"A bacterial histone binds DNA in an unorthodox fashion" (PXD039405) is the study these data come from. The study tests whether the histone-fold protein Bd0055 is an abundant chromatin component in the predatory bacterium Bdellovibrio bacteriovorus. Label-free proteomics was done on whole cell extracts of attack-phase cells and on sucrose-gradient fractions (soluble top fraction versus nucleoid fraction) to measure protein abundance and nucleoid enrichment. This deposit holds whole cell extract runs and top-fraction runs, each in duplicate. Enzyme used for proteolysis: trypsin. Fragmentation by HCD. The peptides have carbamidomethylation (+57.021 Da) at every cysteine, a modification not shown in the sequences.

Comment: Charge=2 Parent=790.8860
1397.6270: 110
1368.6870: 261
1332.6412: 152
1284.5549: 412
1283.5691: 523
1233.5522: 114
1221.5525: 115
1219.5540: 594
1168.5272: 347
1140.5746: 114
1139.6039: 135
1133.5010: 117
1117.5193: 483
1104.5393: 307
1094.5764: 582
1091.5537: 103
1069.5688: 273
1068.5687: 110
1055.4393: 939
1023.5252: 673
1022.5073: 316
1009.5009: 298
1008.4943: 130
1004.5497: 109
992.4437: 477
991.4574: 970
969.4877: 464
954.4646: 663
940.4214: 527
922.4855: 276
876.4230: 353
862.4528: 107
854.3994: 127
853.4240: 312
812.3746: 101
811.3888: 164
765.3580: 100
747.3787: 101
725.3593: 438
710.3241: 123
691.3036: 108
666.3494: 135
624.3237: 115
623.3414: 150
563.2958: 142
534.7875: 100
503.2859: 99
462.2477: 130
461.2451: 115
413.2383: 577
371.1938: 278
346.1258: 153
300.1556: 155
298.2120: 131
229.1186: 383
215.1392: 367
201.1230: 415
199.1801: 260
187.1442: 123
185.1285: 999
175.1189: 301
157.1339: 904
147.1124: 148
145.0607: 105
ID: ALLDIDETM[+15.9949]TTWR
Estimated confidence: 99%
Runners-up: none found
Elemental formula: C68H109N17O24S
Error: +1.4 ppm
Matched intensity: 42%
Bond coverage: 10 of 12
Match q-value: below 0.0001
Protein match: Tryptophan 2,3-dioxygenase (kynA, Q6MM37)
Protein's organism: Bdellovibrio bacteriovorus
Residues the ladder does not order: A1-L2, T11-W12
Assigned peaks: 175.1189 y(1), 462.2477 y(3), 563.2958 y(4), 710.3241 y(5), 811.3888 y(6), 940.4214 y(7), 1055.4393 y(8), 1168.5272 y(9), 1283.5691 y(10), 185.1285 b(2), 298.2120 b(3), 413.2383 b(4), 747.3787 y(6)-CH4SO, 876.4230 y(7)-CH4SO, 1104.5393 y(9)-CH4SO, 1219.5540 y(10)-CH4SO, 1332.6412 y(11)-CH4SO, 623.3414 b(6)-H2O, 853.4240 b(8)-H2O, 157.1339 a(2), 346.1258 internal DET